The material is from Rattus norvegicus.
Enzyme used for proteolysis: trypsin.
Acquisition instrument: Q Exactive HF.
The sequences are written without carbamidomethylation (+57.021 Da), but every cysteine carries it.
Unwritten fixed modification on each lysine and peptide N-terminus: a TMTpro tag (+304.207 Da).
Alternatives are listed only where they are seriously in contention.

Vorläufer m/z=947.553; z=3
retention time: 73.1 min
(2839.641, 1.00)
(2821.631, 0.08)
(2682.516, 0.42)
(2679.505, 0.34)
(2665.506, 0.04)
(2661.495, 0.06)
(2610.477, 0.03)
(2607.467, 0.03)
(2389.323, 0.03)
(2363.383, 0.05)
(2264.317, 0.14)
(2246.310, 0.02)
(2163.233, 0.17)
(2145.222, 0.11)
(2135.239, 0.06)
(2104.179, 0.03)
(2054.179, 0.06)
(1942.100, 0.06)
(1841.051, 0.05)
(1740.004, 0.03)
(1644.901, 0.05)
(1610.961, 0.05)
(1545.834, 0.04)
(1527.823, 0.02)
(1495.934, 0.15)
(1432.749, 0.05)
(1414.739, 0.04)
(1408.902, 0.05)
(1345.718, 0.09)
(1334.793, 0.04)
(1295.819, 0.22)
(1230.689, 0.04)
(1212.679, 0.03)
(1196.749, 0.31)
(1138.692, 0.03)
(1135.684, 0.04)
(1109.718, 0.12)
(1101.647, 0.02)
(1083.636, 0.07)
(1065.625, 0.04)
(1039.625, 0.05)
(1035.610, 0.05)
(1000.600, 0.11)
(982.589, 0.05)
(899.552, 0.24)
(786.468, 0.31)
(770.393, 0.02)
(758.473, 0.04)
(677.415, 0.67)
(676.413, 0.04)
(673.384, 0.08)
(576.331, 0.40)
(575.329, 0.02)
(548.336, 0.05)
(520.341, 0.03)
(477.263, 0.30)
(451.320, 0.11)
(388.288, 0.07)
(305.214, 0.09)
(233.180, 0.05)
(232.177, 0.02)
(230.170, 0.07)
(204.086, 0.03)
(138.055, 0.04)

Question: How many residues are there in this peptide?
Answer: The peptide is 18 residues long.

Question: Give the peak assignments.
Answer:
* 451.320 = y1
* 677.415 = y3
* 1109.718 = y4
* 1196.749 = y5
* 1295.819 = y6
* 1408.902 = y7
* 1495.934 = y8
* 1610.961 = y9
* 1740.004 = y10
* 1841.051 = y11
* 1942.100 = y12
* 477.263 = b2
* 576.331 = b3
* 673.384 = b4
* 786.468 = b5
* 899.552 = b6
* 1000.600 = b7
* 1101.647 = b8
* 1230.689 = b9
* 1345.718 = b10
* 1432.749 = b11
* 1545.834 = b12
* 1644.901 = b13
* 982.589 = b7-H2O
* 1083.636 = b8-H2O
* 1212.679 = b9-H2O
* 1414.739 = b11-H2O
* 1527.823 = b12-H2O
* 548.336 = a3
* 758.473 = a5
* 520.341 = int SK
* 305.214 = whole tag

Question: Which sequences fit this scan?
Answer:
1) GDVPILTTEDSIVSKPEK (confidence 99%)

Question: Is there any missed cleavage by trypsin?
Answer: None present.

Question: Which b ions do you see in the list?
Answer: b2, b3, b4, b5, b6, b7, b8, b9, b10, b11, b12 and b13.

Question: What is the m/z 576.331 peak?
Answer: At m/z 576.331: b3, corresponding to the first 3 residues (GDV), charge 1+.